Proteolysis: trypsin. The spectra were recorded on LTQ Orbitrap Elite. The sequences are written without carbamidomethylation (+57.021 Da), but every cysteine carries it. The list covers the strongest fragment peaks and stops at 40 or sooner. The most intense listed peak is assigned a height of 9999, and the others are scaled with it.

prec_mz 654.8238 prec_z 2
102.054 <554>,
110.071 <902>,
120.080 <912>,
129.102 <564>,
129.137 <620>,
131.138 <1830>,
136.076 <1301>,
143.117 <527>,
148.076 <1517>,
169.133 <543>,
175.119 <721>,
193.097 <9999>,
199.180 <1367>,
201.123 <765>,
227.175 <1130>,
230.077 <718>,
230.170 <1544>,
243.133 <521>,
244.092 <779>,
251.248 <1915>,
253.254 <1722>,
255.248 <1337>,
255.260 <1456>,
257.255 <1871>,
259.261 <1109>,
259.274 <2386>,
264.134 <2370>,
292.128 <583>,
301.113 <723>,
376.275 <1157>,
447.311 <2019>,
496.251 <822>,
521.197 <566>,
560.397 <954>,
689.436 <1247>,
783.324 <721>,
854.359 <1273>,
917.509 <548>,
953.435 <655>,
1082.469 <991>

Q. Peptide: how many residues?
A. 12 residues.

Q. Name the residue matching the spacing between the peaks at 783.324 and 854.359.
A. The separation is 71.035, consistent with alanine (A) at residue mass 71.037.

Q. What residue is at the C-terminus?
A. It is arginine (R).

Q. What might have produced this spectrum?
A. ILEVAGDDTYGR (99%)

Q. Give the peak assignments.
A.
102.054 → imm. E
136.076 → imm. Y
175.119 → y(1)
199.180 → a(2)
227.175 → b(2)
496.251 → y(4)
783.324 → y(7)
854.359 → y(8)
953.435 → y(9)
1082.469 → y(10)

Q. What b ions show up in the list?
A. b2.

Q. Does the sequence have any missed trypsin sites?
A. Missed cleavages: none.

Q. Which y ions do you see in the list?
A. y1, y4, y7, y8, y9 and y10.